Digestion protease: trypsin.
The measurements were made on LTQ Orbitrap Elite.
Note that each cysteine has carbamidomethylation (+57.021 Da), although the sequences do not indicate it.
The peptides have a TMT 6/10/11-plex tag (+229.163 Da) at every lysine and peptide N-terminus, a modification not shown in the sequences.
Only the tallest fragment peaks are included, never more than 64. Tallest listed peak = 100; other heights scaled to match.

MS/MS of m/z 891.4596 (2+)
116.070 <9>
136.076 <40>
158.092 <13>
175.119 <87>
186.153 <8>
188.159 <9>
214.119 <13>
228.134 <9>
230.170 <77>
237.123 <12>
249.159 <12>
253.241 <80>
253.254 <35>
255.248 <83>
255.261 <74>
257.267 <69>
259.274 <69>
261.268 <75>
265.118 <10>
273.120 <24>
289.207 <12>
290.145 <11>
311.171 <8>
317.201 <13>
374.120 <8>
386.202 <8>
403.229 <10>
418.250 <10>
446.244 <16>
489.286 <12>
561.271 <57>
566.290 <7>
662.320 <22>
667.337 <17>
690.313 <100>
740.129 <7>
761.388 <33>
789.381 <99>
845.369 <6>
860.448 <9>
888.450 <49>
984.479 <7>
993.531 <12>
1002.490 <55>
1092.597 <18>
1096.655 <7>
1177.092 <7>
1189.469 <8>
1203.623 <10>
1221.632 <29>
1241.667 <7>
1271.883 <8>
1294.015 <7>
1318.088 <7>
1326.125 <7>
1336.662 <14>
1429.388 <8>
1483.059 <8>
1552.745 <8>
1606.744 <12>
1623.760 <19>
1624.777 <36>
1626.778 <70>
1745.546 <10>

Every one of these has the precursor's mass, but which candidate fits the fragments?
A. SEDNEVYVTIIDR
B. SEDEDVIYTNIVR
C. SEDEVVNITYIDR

Choice C, SEDEVVNITYIDR. Ion types: b and y; matched: 8 for A, 9 for B and 15 for C.

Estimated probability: 99%
Labelled peaks: 690.313 -> b(4) | 789.381 -> b(5) | 175.119 -> y(1) | 230.170 -> intact tag | 561.271 -> b(3) | 1002.490 -> b(7) | 888.450 -> b(6) | 136.076 -> Y immonium | 761.388 -> a(5) | 273.120 -> y(2)-NH3 | 662.320 -> a(4) | 1092.597 -> y(9) | 667.337 -> y(5) | 446.244 -> b(2) | 1336.662 -> y(11) | 214.119 -> VN internal | 158.092 -> y(1)-NH3 | 317.201 -> b(1) | 289.207 -> a(1) | 237.123 -> TY-CO internal | 993.531 -> y(8) | 290.145 -> y(2) | 403.229 -> y(3) | 265.118 -> TY internal | 418.250 -> a(2) | 1203.623 -> y(10)-H2O | 228.134 -> NI internal | 374.120 -> EDE internal | 386.202 -> y(3)-NH3 | 984.479 -> b(7)-H2O | 566.290 -> y(4)